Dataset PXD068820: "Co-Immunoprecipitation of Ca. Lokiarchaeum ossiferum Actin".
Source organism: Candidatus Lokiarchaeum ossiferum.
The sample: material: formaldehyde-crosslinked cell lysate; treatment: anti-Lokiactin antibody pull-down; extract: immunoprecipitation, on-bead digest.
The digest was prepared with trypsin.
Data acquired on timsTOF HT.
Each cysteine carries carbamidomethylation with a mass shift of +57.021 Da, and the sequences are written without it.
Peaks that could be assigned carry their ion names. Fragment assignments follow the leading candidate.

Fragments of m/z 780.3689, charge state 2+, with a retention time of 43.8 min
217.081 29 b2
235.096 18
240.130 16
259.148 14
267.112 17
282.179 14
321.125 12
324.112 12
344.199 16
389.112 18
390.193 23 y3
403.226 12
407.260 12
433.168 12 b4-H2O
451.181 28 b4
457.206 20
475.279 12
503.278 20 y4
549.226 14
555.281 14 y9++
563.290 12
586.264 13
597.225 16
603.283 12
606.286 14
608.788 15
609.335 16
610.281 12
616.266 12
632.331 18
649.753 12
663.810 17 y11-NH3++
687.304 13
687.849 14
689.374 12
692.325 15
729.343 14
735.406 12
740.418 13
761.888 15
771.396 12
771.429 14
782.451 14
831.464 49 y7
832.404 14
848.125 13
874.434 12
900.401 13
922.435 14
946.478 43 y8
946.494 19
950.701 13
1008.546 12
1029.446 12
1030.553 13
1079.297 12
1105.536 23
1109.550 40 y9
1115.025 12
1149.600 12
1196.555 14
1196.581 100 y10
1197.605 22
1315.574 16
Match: TDFSYDTNLLNEK
Conf.: confident, 99%
Also possible: none
PTMs: none; Molecular formula: C68H102N16O26; Error: +5.2 ppm; Explained intensity: 33%; Measured neutral mass: 1558.723 Da; Stretches of unproven order: T1-D2, T7-L9, N11-K13